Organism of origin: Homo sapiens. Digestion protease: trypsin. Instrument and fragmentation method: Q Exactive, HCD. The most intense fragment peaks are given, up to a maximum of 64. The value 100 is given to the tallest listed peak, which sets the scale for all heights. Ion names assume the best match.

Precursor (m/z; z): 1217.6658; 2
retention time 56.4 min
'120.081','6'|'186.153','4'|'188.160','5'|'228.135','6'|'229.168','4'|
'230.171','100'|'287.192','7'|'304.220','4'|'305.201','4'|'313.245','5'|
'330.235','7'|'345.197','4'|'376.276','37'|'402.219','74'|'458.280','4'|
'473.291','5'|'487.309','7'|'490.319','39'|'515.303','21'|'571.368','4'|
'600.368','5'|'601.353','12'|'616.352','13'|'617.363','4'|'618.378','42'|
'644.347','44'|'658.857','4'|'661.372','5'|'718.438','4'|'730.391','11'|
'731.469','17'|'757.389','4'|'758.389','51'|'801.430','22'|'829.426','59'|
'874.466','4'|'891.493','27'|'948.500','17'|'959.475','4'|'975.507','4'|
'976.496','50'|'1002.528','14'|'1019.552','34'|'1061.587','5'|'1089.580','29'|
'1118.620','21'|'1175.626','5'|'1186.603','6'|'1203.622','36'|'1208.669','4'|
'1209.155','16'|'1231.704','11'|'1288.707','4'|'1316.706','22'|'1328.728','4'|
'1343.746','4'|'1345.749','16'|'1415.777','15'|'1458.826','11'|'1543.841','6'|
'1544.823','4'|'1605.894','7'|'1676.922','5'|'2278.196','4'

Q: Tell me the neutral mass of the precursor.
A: 2433.317 Da, obtained as 2 × (m/z − 1.00728).

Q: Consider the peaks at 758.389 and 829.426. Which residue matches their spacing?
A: The gap comes to 71.037. The residue that fits is alanine (A), residue mass 71.037.

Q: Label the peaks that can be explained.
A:
* 120.08 = imm(F)
* 228.14 = internal-LN
* 230.17 = tag ion
* 287.19 = b1
* 376.28 = y1
* 402.22 = b2
* 473.29 = y2-NH3
* 487.31 = a3
* 490.32 = y2
* 515.30 = b3
* 600.37 = y3-H2O
* 601.35 = y3-NH3
* 616.35 = y8++
* 618.38 = y3
* 644.35 = b4
* 730.39 = a5
* 731.47 = y4
* 758.39 = b5
* 801.43 = a6
* 829.43 = b6
* 874.47 = y5-NH3
* 891.49 = y5
* 948.50 = a7
* 959.48 = b7-NH3
* 976.50 = b7
* 1002.53 = y6-NH3
* 1019.55 = y6
* 1061.59 = a8
* 1089.58 = b8
* 1118.62 = y7
* 1175.63 = a9
* 1186.60 = b9-NH3
* 1203.62 = b9
* 1208.67 = precursor-H2O++
* 1209.16 = precursor-NH3++
* 1231.70 = y8
* 1288.71 = a10
* 1316.71 = b10
* 1328.73 = y9-NH3
* 1345.75 = y9
* 1415.78 = b11
* 1458.83 = y10
* 1543.84 = b12
* 1605.89 = y11

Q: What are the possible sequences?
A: [+229.1629]-GDLENAFLNLVQC[+57.0215]IQNK[+229.1629] 0.99